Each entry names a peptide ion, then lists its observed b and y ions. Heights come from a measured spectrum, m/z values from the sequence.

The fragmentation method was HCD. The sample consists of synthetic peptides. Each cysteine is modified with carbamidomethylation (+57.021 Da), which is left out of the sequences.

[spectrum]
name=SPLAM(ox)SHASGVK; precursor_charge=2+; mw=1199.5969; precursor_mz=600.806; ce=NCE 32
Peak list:
147.113(100) = y1
185.092(73) = b2
298.176(64) = b3
303.203(24) = y3
369.213(29) = b4
390.235(19) = y4
461.272(37) = y5
508.763(19) = y10(2+)
516.249(22) = b5
557.290(78) = y11(2+)
685.363(100) = y7
832.398(39) = y8
903.435(78) = y9
1016.519(43) = y10
1054.499(27) = b11

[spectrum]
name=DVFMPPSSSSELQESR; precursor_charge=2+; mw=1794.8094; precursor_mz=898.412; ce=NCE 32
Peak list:
175.119(4) = y1
215.103(22) = b2
262.151(4) = y2
362.171(32) = b3
391.194(1) = y3
493.212(1) = b4
519.252(2) = y4
590.264(1) = b5
603.784(12) = y11(2+)
632.336(3) = y5
652.310(100) = y12(2+)
717.830(1) = y13(2+)
761.379(1) = y6
774.349(1) = b7
848.411(3) = y7
935.443(4) = y8
1022.475(3) = y9
1109.507(6) = y10
1206.560(17) = y11
1303.612(58) = y12
1434.653(2) = y13
1581.721(1) = y14

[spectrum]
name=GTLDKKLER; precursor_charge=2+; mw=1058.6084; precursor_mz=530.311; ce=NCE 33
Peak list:
175.119(88) = y1
337.221(31) = y5(2+)
394.735(29) = y6(2+)
417.246(38) = y3
451.277(65) = y7(2+)
501.801(32) = y8(2+)
545.341(58) = y4
673.436(52) = y5
788.462(100) = y6
885.504(25) = b8

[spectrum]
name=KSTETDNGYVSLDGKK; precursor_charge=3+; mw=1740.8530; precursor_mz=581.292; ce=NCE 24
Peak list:
147.113(6) = y1
216.134(3) = b2
324.190(15) = y6(2+)
332.229(12) = y3
373.724(27) = y7(2+)
388.675(5) = b7(2+)
417.185(11) = b8(2+)
447.256(15) = y4
455.256(6) = y8(2+)
483.766(8) = y9(2+)
498.717(13) = b9(2+)
540.788(13) = y10(2+)
548.251(9) = b10(2+)
560.340(13) = y5
591.767(6) = b11(2+)
647.372(100) = y6
648.825(4) = y12(2+)
662.299(13) = b6
746.441(63) = y7
763.870(12) = y14(2+)
776.342(3) = b7
798.381(5) = b15(2+)
807.386(41) = y15(2+)
833.364(47) = b8
909.504(6) = y8
966.525(4) = y9
996.427(38) = b9
1095.495(4) = b10

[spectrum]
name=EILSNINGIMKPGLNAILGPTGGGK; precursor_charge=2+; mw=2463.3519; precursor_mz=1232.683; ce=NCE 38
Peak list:
147.113(5) = y1
204.134(9) = y2
243.134(34) = b2
261.156(14) = y3
318.177(38) = y4
356.218(12) = b3
419.225(10) = y5
443.250(5) = b4
516.278(44) = y6
557.293(7) = b5
573.299(100) = y7
670.377(7) = b6
686.383(53) = y8
799.467(14) = y9
841.441(7) = b8
870.504(8) = y10
954.525(3) = b9
984.547(6) = y11
1154.653(3) = y13
1251.706(37) = y14
1379.801(6) = y15
1510.841(5) = y16

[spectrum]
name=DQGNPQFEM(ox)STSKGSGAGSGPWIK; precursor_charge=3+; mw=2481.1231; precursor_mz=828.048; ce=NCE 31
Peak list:
147.113(19) = y1
244.093(100) = b2
260.197(12) = y2
301.114(34) = b3
415.157(23) = b4
446.276(4) = y3
543.329(17) = y4
572.809(6) = y12(2+)
600.350(12) = y5
616.325(6) = y13(2+)
666.849(4) = y14(2+)
687.382(9) = y6
710.365(13) = y15(2+)
744.404(18) = y7
783.883(10) = y16(2+)
815.441(8) = y8
848.404(14) = y17(2+)
872.462(24) = y9
921.938(37) = y18(2+)
959.495(15) = y10
985.967(9) = y19(2+)
1016.516(48) = y11
1034.494(82) = y20(2+)
1091.515(6) = y21(2+)
1120.026(7) = y22(2+)
1144.611(10) = y12
1231.643(13) = y13
1332.691(8) = y14
1419.723(11) = y15
1566.758(4) = y16

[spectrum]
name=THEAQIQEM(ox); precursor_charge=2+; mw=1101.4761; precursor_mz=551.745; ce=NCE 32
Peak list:
166.053(100) = y1
239.114(29) = b2
284.130(2) = b5(2+)
295.096(22) = y2
340.672(3) = b6(2+)
368.156(25) = b3
423.154(6) = y3
439.194(18) = b4
469.222(3) = b8(2+)
536.238(2) = y4
567.252(64) = b5
680.336(42) = b6
808.395(20) = b7
937.437(19) = b8

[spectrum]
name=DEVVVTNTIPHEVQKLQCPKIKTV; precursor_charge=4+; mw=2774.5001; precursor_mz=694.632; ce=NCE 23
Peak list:
110.071(5) = Imm-H
118.086(9) = y1
219.134(7) = y2
245.077(78) = b2
344.145(65) = b3
443.214(30) = b4
542.282(9) = b5
602.342(10) = y15(3+)
603.312(4) = b11(2+)
640.036(8) = y16(3+)
643.330(4) = b6
644.346(3) = b17(3+)
673.719(12) = y17(3+)
711.733(16) = y18(3+)
745.416(64) = y19(3+)
778.438(98) = y20(3+)
810.433(3) = b21(3+)
811.461(100) = y21(3+)
844.484(31) = y22(3+)
845.491(5) = y7
903.009(40) = y15(2+)
1117.620(4) = y19(2+)

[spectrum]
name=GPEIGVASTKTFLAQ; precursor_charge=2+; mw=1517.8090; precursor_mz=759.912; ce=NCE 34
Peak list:
147.076(29) = y1
155.081(45) = b2
218.114(22) = y2
284.124(100) = b3
331.198(2) = y3
397.208(9) = b4
448.248(1) = y8(2+)
454.230(5) = b5
478.266(2) = y4
483.766(1) = y9(2+)
521.282(1) = b11(2+)
553.298(4) = b6
579.314(2) = y5
624.335(2) = b7
707.409(4) = y6
711.367(1) = b8
731.401(3) = y14(2+)
808.456(2) = y7
812.415(1) = b9
895.488(5) = y8
940.510(1) = b10
966.525(7) = y9
1041.557(1) = b11
1065.594(2) = y10
1122.615(8) = y11
1188.626(2) = b12
1235.699(2) = y12
1301.710(2) = b13
1364.742(1) = y13
1372.747(1) = b14

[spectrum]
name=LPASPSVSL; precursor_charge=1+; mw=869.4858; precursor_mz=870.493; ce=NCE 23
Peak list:
211.144(3) = b2
282.181(2) = b3
318.202(2) = y3
369.213(19) = b4
466.266(6) = b5
502.287(100) = y5
553.298(12) = b6
589.319(29) = y6
652.366(90) = b7
660.356(3) = y7
739.398(34) = b8
757.409(32) = y8

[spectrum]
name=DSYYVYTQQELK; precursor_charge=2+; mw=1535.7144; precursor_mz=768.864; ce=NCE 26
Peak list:
147.113(5) = y1
203.066(3) = b2
260.197(3) = y2
366.130(36) = b3
389.239(4) = y3
517.298(6) = y4
529.193(27) = b4
586.303(2) = y9(2+)
628.261(11) = b5
645.357(7) = y5
667.835(2) = y10(2+)
746.404(32) = y6
791.325(3) = b6
909.468(100) = y7
1008.536(59) = y8
1148.490(1) = b9
1171.599(31) = y9

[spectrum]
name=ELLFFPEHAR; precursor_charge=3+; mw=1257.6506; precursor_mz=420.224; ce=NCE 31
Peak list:
175.119(7) = y1
192.111(4) = y3(2+)
243.134(7) = b2
246.156(5) = y2
256.632(1) = y4(2+)
305.159(90) = y5(2+)
356.218(1) = b3
378.693(28) = y6(2+)
383.215(24) = y3
452.227(3) = y7(2+)
508.769(1) = y8(2+)
512.258(21) = y4
609.310(100) = y5
756.379(17) = y6
903.447(4) = y7

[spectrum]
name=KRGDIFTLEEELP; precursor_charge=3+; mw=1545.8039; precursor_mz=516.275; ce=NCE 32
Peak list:
116.071(100) = y1
229.155(5) = y2
285.203(1) = b2
409.730(4) = b7(2+)
466.272(8) = b8(2+)
530.793(14) = b9(2+)
570.336(4) = b5
595.314(25) = b10(2+)
659.836(28) = b11(2+)
716.378(3) = b12(2+)
717.404(7) = b6
818.452(6) = b7
931.536(6) = b8
1060.579(6) = b9
1189.621(3) = b10
1318.664(4) = b11